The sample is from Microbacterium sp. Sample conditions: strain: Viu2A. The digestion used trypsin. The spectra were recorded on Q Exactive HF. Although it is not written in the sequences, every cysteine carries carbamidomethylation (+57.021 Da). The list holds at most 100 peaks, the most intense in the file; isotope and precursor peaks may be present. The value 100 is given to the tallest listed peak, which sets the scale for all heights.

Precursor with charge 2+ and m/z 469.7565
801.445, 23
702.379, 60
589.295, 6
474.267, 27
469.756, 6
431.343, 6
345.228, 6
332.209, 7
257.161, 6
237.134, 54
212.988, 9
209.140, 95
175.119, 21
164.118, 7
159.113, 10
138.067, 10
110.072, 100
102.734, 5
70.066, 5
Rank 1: HVIDEAVR
How sure: 0.99
Modifications: none
Chemical formula: C40H67N13O13
Calculated monoisotopic mass: 937.4981 Da
Error: +0.3 ppm
Cleavages seen: 6 of 7
Order not fixed by the main ion series: A6-V7
Identified fragments:
immonium H: 110.07
y1: 175.12
a2: 209.14
b2: 237.13
y2-NH3: 257.16
b3-H2O: 332.21
y3: 345.23
p²⁺: 469.76
y4: 474.27
y5: 589.30
y6: 702.38
y7: 801.45